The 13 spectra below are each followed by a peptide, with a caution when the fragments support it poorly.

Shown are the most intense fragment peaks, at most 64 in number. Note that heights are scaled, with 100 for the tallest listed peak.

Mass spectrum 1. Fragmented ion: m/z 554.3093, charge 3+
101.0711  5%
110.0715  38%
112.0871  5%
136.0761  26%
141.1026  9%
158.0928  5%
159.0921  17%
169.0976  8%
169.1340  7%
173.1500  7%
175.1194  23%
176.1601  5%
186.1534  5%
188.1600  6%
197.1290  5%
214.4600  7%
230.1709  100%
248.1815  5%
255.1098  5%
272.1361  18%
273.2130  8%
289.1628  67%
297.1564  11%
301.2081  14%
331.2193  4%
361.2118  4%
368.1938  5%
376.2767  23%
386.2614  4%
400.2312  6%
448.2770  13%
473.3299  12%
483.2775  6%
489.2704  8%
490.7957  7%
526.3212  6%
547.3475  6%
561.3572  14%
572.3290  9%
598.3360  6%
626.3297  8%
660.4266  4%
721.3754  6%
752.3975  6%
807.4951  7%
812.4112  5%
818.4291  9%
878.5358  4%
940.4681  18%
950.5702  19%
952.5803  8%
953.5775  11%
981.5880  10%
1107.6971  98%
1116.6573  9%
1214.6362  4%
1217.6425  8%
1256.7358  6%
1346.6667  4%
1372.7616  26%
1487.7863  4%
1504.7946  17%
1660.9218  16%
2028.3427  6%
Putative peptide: (tmt)-TYK(tmt)EYIDNR picked at isotope +1
Estimated probability: 99%
Calculated monoisotopic mass: 1658.9034 Da
Matched peaks:
m/z 175.1194: y1
m/z 289.1628: y2
m/z 331.2193: b1
m/z 490.7957: b4(2+)
m/z 572.3290: b5(2+)
m/z 1256.7358: b6
m/z 158.0928: y1-17
m/z 272.1361: y2-17
m/z 112.0871: Imm-R-17
m/z 136.0761: Imm-Y
m/z 230.1709: tag ion

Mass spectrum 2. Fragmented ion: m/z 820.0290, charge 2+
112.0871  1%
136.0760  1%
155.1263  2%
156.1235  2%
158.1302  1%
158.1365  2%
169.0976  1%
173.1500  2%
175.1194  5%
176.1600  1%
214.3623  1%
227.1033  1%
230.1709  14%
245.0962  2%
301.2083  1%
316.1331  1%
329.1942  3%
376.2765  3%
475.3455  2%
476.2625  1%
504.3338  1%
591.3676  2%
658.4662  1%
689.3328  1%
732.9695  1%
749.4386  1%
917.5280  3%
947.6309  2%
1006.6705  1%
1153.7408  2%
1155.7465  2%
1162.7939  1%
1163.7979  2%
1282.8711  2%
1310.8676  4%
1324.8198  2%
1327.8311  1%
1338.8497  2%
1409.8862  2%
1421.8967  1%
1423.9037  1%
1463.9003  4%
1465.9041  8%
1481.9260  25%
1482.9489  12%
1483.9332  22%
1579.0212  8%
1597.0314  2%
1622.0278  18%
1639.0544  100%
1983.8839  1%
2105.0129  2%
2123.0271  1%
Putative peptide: (tmt)-AK(tmt)FK(tmt)FPGR picked at isotope +1
Estimated probability: 80%
Matched peaks:
m/z 175.1194: y1
m/z 329.1942: y3
m/z 476.2625: y4
m/z 301.2083: b1
m/z 658.4662: b2
m/z 1162.7939: b4
m/z 112.0871: Imm-R-17
m/z 230.1709: tag ion
m/z 1163.7979: b4 M+1

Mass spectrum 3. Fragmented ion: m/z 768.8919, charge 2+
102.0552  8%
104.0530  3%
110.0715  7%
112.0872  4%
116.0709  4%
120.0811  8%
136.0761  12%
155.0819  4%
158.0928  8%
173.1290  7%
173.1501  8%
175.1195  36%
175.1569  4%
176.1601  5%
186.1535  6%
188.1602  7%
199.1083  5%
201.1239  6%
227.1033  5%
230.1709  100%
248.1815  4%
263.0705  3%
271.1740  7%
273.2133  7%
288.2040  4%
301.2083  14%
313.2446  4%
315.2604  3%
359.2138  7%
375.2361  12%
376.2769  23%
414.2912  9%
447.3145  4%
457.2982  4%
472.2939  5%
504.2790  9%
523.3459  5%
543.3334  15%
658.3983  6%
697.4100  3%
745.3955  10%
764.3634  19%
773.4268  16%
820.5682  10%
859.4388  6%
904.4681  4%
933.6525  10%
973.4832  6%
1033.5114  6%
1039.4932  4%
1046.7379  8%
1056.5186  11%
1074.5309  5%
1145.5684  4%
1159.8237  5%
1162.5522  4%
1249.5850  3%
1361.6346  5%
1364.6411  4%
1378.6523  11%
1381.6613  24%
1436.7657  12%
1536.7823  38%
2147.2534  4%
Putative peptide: (tmt)-SLK(succ)DMEESIR
Estimated probability: 90%
Calculated monoisotopic mass: 1535.7704 Da
Matched peaks:
m/z 175.1195: y1
m/z 288.2040: y2
m/z 375.2361: y3
m/z 504.2790: y4
m/z 764.3634: y6
m/z 658.3983: b3
m/z 773.4268: b4
m/z 904.4681: b5
m/z 1033.5114: b6
m/z 1162.5522: b7
m/z 1249.5850: b8
m/z 158.0928: y1-17
m/z 271.1740: y2-17
m/z 1536.7823: parent
m/z 102.0552: Imm-E
m/z 104.0530: Imm-M
m/z 112.0872: Imm-R-17
m/z 230.1709: tag ion

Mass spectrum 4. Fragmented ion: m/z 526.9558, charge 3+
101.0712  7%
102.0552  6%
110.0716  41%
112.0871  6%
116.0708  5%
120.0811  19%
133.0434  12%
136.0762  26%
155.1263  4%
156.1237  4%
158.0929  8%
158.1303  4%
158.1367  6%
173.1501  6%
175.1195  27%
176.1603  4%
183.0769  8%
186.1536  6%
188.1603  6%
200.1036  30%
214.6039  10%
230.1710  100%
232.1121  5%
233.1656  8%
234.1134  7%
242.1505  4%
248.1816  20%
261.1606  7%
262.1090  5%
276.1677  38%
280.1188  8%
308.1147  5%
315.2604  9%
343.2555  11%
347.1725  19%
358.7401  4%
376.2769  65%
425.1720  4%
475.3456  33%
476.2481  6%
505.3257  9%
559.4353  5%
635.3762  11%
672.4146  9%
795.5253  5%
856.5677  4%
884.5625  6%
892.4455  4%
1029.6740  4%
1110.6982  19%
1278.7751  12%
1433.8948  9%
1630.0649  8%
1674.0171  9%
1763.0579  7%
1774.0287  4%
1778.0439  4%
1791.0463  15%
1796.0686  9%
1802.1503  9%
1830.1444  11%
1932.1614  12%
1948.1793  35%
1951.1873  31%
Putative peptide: AQFILQGDAC(cam)VK(tmt)
Estimated probability: 75%
Matched peaks:
m/z 376.2769: y1
m/z 475.3456: y2
m/z 635.3762: y3
m/z 200.1036: b2
m/z 347.1725: b3
m/z 183.0769: b2-17
m/z 101.0712: Imm-Q
m/z 120.0811: Imm-F
m/z 133.0434: Imm-C(cam)
m/z 230.1710: tag ion

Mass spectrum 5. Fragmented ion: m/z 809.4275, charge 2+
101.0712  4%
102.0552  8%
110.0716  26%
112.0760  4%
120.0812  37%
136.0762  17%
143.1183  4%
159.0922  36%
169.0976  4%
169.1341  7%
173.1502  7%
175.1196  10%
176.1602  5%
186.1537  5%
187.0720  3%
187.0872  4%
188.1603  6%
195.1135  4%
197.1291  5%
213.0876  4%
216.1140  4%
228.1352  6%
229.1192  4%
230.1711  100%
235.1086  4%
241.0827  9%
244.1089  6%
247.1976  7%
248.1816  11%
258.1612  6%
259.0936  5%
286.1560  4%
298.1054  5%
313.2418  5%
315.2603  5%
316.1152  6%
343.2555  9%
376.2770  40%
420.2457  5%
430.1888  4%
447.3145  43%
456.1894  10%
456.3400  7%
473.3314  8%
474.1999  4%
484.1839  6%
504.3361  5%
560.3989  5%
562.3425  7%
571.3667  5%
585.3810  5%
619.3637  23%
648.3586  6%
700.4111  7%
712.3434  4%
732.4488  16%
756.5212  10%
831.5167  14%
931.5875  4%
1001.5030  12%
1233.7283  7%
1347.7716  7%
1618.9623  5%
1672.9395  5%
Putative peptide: EEGWWVVIGDAK(tmt)
Estimated probability: 99%
Calculated monoisotopic mass: 1616.8401 Da
Matched peaks:
m/z 376.2770: y1
m/z 447.3145: y2
m/z 562.3425: y3
m/z 619.3637: y4
m/z 732.4488: y5
m/z 831.5167: y6
m/z 259.0936: b2
m/z 316.1152: b3
m/z 241.0827: b2-18
m/z 298.1054: b3-18
m/z 484.1839: b4-18
m/z 102.0552: a1
m/z 430.1888: internal GWW
m/z 159.0922: Imm-W
m/z 230.1711: tag ion

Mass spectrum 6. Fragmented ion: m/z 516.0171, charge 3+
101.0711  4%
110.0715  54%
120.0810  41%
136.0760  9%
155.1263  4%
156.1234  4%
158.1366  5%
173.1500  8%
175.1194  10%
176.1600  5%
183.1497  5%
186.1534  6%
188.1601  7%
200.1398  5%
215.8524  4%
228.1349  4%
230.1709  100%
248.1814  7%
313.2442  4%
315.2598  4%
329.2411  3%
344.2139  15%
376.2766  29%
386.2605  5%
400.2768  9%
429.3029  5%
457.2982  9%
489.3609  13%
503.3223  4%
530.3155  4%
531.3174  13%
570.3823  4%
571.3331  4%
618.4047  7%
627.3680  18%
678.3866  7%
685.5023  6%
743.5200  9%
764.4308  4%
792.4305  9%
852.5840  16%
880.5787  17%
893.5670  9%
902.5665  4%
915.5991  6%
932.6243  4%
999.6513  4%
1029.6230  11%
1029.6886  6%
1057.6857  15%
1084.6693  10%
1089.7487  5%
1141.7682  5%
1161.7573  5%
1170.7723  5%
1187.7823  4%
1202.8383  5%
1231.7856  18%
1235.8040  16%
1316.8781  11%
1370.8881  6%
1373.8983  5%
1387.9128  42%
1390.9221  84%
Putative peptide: (tmt)-NLIK(tmt)EIK(tmt) picked at isotope +1
Estimated probability: 20%
Close rivals: (tmt)-NILK(tmt)EIK(tmt) picked at isotope +1 (prob. 20%); (tmt)-NIIK(tmt)ELK(tmt) picked at isotope +1 (prob. 20%); (tmt)-NLLK(tmt)EIK(tmt) picked at isotope +1 (prob. 20%)
Mass alone cannot separate the I and L versions.
Matched peaks, taking the likeliest candidate:
m/z 376.2766: y1
m/z 489.3609: y2
m/z 618.4047: y3
m/z 344.2139: b1
m/z 457.2982: b2
m/z 570.3823: b3
m/z 429.3029: a2
m/z 230.1709: tag ion

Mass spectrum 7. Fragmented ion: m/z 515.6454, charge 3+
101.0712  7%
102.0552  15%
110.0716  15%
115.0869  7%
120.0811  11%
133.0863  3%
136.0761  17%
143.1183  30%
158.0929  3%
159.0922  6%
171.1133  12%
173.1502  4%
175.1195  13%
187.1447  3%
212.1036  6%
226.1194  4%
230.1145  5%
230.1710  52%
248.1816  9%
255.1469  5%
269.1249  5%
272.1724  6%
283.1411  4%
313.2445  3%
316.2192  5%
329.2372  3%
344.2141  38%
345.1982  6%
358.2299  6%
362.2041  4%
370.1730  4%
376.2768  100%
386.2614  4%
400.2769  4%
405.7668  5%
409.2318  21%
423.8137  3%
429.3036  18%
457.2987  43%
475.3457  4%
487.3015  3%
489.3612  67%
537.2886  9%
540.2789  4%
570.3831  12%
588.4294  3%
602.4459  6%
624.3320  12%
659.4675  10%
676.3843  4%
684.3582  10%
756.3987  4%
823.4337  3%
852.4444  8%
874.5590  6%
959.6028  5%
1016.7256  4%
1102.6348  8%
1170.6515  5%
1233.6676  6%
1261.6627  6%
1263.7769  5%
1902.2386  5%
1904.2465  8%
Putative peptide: AVGTQTLSGAGLLK(tmt)
Estimated probability: 90%
Calculated monoisotopic mass: 1543.9136 Da
Matched peaks:
m/z 376.2768: y1
m/z 489.3612: y2
m/z 602.4459: y3
m/z 659.4675: y4
m/z 874.5590: y7
m/z 171.1133: b2
m/z 540.2789: b6-18
m/z 143.1183: a2
m/z 101.0712: Imm-Q
m/z 230.1710: tag ion

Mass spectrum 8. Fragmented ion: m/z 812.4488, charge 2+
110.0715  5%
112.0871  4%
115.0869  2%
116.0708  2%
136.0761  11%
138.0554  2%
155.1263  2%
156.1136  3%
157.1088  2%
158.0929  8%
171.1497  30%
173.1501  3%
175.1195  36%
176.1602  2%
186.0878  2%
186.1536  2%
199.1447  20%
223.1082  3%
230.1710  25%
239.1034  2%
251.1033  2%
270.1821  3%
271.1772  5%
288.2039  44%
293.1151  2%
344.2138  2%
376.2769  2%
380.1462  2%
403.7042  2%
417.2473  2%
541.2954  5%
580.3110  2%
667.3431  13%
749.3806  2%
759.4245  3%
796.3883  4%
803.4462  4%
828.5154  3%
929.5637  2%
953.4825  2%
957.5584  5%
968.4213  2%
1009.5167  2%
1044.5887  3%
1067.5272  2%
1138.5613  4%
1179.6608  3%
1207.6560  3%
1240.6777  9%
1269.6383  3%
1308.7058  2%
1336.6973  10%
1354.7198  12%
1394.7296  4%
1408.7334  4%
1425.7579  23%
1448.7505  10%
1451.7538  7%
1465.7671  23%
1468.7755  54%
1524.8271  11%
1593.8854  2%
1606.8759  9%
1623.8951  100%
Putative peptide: VVANSK(tmt)ESYELR
Estimated probability: 99%
Calculated monoisotopic mass: 1622.8831 Da
Matched peaks:
m/z 175.1195: y1
m/z 288.2039: y2
m/z 417.2473: y3
m/z 580.3110: y4
m/z 667.3431: y5
m/z 796.3883: y6
m/z 1240.6777: y8
m/z 1354.7198: y9
m/z 1425.7579: y10
m/z 1524.8271: y11
m/z 199.1447: b2
m/z 270.1821: b3
m/z 828.5154: b6
m/z 957.5584: b7
m/z 1044.5887: b8
m/z 1207.6560: b9
m/z 1336.6973: b10
m/z 157.1088: y1-18
m/z 158.0929: y1-17
m/z 271.1772: y2-17
m/z 1408.7334: y10-17
m/z 171.1497: a2
m/z 929.5637: a7
m/z 1179.6608: a9
m/z 1308.7058: a10
m/z 803.4462: parent-18(2+)
m/z 1623.8951: parent
m/z 186.0878: internal AN
m/z 223.1082: internal SY-28
m/z 251.1033: internal SY
m/z 293.1151: internal YE
m/z 380.1462: internal ESY
m/z 112.0871: Imm-R-17
m/z 136.0761: Imm-Y
m/z 230.1710: tag ion

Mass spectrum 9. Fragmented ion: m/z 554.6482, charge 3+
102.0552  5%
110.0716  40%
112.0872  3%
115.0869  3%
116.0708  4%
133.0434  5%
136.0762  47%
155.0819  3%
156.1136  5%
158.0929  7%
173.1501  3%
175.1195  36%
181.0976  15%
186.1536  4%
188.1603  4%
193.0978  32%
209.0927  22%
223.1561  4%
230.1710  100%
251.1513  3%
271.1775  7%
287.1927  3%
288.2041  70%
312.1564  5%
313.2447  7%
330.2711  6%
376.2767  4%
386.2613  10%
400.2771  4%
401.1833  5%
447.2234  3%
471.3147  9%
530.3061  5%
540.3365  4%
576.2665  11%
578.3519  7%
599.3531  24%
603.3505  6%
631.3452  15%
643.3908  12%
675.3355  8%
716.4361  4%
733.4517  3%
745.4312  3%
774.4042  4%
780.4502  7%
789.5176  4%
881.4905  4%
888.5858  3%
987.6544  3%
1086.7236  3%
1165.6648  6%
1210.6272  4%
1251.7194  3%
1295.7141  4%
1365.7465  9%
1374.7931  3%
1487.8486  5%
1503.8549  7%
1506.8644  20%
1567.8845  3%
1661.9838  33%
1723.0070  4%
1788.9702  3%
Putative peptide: (tmt)-GLAC(cam)LHHLQNLR picked at isotope +1
Estimated probability: 99%
Calculated monoisotopic mass: 1659.9194 Da
Matched peaks:
m/z 175.1195: y1
m/z 288.2041: y2
m/z 530.3061: y4
m/z 643.3908: y5
m/z 780.4502: y6
m/z 287.1927: b1
m/z 400.2771: b2
m/z 471.3147: b3
m/z 631.3452: b4
m/z 881.4905: b6
m/z 158.0929: y1-17
m/z 271.1775: y2-17
m/z 603.3505: a4
m/z 110.0716: Imm-H
m/z 112.0872: Imm-R-17
m/z 133.0434: Imm-C(cam)
m/z 230.1710: tag ion

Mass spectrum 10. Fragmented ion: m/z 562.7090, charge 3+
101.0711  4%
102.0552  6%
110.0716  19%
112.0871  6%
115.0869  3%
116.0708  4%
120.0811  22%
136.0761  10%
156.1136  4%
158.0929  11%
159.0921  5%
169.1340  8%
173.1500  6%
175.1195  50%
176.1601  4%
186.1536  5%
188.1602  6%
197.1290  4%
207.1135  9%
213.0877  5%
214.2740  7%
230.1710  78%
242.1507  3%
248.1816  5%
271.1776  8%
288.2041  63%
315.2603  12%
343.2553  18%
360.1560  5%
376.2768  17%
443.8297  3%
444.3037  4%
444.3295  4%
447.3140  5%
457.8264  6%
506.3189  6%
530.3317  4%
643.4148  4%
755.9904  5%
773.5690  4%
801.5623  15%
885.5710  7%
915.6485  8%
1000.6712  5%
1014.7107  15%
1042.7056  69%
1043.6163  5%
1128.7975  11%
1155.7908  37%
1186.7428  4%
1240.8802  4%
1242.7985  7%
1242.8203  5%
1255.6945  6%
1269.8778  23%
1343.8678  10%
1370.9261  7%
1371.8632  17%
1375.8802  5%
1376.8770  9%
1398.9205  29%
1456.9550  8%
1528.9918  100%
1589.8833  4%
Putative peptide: (tmt)-LTK(tmt)LQILELR picked at isotope +1
Estimated probability: 99%
Calculated monoisotopic mass: 1684.1017 Da
Matched peaks:
m/z 175.1195: y1
m/z 288.2041: y2
m/z 530.3317: y4
m/z 643.4148: y5
m/z 343.2553: b1
m/z 444.3037: b2
m/z 801.5623: b3
m/z 457.8264: b4(2+)
m/z 1042.7056: b5
m/z 1155.7908: b6
m/z 158.0929: y1-17
m/z 271.1776: y2-17
m/z 315.2603: a1
m/z 773.5690: a3
m/z 1014.7107: a5
m/z 101.0711: Imm-Q
m/z 102.0552: Imm-E
m/z 112.0871: Imm-R-17
m/z 230.1710: tag ion

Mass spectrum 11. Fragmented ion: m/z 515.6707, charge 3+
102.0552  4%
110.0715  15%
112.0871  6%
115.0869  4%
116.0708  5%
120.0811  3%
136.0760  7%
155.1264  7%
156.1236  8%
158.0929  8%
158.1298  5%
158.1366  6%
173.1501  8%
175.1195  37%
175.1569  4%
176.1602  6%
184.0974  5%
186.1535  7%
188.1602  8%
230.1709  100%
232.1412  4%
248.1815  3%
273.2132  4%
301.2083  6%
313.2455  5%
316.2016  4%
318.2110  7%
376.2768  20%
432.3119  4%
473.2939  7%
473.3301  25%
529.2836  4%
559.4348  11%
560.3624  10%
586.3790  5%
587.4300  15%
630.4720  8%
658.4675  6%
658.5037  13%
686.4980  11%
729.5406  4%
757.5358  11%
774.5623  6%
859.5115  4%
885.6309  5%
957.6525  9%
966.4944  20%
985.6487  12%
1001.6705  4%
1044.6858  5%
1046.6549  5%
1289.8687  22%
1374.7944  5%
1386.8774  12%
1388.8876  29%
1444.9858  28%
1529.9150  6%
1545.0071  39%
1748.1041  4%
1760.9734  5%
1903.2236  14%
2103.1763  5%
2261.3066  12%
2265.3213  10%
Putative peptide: (tmt)-K(tmt)VAK(succ)SPK(tmt)
Estimated probability: 90%
Calculated monoisotopic mass: 1543.9906 Da
Matched peaks:
m/z 376.2768: y1
m/z 473.3301: y2
m/z 560.3624: y3
m/z 859.5115: y5
m/z 587.4300: b1
m/z 686.4980: b2
m/z 757.5358: b3
m/z 985.6487: b4
m/z 559.4348: a1
m/z 658.5037: a2
m/z 729.5406: a3
m/z 957.6525: a4
m/z 1545.0071: parent
m/z 230.1709: tag ion

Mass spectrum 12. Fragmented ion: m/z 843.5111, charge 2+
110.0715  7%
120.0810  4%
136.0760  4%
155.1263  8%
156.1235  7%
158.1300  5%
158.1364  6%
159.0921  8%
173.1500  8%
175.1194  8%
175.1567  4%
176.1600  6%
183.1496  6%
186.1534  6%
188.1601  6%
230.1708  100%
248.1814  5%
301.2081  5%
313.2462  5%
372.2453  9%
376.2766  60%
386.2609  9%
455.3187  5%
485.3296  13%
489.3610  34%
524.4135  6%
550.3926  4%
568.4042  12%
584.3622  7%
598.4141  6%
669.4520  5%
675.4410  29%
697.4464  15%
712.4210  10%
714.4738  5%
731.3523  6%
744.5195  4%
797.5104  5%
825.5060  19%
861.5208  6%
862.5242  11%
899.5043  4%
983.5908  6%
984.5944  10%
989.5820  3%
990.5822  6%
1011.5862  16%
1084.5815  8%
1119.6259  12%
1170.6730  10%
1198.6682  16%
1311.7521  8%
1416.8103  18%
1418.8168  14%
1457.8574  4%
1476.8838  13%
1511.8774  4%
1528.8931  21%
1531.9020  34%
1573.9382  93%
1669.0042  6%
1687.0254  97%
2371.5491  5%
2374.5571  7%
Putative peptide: IPK(tmt)EQWWLK(tmt)
Estimated probability: 99%
Calculated monoisotopic mass: 1685.0070 Da
Matched peaks:
m/z 376.2766: y1
m/z 489.3610: y2
m/z 675.4410: y3
m/z 861.5208: y4
m/z 989.5820: y5
m/z 568.4042: b3
m/z 697.4464: b4
m/z 825.5060: b5
m/z 1011.5862: b6
m/z 550.3926: b3-18
m/z 183.1496: a2
m/z 669.4520: a4
m/z 797.5104: a5
m/z 983.5908: a6
m/z 584.3622: internal PK(tmt)E
m/z 712.4210: internal PK(tmt)EQ
m/z 1084.5815: internal PK(tmt)EQWW
m/z 159.0921: Imm-W
m/z 230.1708: tag ion

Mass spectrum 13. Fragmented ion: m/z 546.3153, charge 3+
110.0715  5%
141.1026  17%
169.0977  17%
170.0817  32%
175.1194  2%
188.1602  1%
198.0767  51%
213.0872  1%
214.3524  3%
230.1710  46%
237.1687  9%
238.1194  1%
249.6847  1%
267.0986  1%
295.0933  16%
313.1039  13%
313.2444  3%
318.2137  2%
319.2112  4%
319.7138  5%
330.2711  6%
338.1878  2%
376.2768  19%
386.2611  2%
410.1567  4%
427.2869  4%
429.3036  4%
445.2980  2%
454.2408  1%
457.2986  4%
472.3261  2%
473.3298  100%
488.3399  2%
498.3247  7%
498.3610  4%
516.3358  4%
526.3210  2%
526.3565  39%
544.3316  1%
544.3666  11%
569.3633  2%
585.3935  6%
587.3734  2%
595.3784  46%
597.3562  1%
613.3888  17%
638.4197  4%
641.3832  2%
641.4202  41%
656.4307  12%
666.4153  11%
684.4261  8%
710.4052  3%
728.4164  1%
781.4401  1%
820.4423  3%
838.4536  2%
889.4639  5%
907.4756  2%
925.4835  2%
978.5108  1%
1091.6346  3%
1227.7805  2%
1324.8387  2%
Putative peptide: (tmt)-PDPAK(succ)SAPAPK(tmt)
Estimated probability: 90%
Calculated monoisotopic mass: 1635.9238 Da
Matched peaks:
m/z 376.2768: y1
m/z 473.3298: y2
m/z 237.1687: y2(2+)
m/z 544.3666: y3
m/z 641.4202: y4
m/z 838.4536: b5
m/z 925.4835: b6
m/z 526.3565: y3-18
m/z 820.4423: b5-18
m/z 907.4756: b6-18
m/z 454.2408: b6-18(2+)
m/z 978.5108: b7-18
m/z 230.1710: tag ion

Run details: The sample was taken from Homo sapiens. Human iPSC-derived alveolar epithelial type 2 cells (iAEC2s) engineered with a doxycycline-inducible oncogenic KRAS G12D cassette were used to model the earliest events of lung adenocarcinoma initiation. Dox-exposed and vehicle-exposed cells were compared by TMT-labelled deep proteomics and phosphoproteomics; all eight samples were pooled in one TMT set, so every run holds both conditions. Peptides were generated by digestion with trypsin. Acquisition was done on Q Exactive HF-X. Multiply charged fragments may be listed at their singly charged m/z, since the data were charge-deconvoluted.